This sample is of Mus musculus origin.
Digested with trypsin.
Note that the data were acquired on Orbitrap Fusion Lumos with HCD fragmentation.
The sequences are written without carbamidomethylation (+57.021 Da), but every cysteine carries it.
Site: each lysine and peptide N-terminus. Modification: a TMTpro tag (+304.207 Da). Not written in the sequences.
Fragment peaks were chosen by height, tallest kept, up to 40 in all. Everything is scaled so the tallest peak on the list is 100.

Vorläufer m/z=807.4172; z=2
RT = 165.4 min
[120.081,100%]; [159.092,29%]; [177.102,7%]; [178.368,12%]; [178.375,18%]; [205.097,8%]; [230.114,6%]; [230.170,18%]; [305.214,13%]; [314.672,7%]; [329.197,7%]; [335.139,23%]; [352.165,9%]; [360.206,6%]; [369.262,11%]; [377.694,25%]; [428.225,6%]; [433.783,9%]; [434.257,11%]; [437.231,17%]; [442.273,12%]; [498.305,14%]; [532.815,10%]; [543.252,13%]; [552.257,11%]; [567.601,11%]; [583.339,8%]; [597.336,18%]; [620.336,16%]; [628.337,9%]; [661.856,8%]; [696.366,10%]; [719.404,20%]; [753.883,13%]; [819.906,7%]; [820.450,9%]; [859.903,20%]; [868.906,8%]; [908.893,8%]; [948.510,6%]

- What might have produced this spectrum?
  EWVTQASGVWF
Chance of being right: 0.99

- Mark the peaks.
  120.081 [F immonium], 159.092 [W immonium], 719.404 [b3], 620.336 [b2], 305.214 [intact tag], 434.257 [b1], 352.165 [y2], 820.450 [b4], 948.510 [b5]

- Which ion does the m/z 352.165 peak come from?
  The annotation at m/z 352.165 is y2, which stands for the last 2 residues (WF), charge 1+.

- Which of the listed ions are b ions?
  b1, b2, b3, b4 and b5.